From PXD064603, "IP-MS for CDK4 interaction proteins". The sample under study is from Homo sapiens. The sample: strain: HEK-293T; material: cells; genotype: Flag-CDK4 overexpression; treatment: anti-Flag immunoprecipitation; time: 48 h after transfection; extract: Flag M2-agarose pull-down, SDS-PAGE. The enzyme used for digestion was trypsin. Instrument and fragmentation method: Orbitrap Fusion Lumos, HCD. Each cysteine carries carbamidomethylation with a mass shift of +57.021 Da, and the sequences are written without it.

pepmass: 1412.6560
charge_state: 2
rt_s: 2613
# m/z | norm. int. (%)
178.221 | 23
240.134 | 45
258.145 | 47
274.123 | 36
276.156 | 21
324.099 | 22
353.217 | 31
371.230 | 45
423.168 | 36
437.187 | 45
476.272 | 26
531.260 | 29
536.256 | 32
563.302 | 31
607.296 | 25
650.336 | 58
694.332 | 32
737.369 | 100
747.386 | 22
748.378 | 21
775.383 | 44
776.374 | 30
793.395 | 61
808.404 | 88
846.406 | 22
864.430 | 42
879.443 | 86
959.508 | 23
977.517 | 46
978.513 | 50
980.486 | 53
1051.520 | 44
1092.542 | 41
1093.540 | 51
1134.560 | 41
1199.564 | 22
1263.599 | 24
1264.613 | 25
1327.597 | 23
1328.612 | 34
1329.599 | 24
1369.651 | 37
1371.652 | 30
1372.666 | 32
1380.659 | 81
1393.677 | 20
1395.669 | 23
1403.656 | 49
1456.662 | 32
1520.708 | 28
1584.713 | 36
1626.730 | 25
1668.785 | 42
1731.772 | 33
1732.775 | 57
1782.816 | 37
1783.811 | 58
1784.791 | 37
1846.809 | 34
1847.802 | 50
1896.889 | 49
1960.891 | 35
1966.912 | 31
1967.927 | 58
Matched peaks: 276.156: y(2) | 476.272: y(4) | 563.302: y(5) | 650.336: y(6) | 737.369: y(7) | 808.404: y(8) | 879.443: y(9) | 980.486: y(10) | 1051.520: y(11) | 1327.597: y(13) | 1456.662: y(14) | 1732.775: y(16) | 1847.802: y(17) | 1960.891: y(18) | 258.145: b(2) | 371.230: b(3) | 531.260: b(4) | 694.332: b(5) | 793.395: b(6) | 864.430: b(7) | 977.517: b(8) | 1092.542: b(9) | 1626.730: b(13) | 1134.560: y(12)-CH4SO | 240.134: b(2)-H2O | 353.217: b(3)-H2O | 775.383: b(6)-H2O | 776.374: b(6)-NH3 | 846.406: b(7)-H2O | 959.508: b(8)-H2O | 1380.659: precursor-CH4SO^2 | 1403.656: precursor-H2O^2 | 274.123: int. LC | 324.099: int. CY | 423.168: int. CYV | 437.187: int. LCY | 536.256: int. LCYV | 978.513: b(8) 13C | 1093.540: b(9) 13C
Top candidate: EKLCYVALDFEQ(+0.98)EM(+15.99)ATAASSSSLEK (0.55) / EKLCYVALDFEQEM(+15.99)ATAASSSSLEK selected as M+1 (0.40)
Observed mass: 2823.297 Da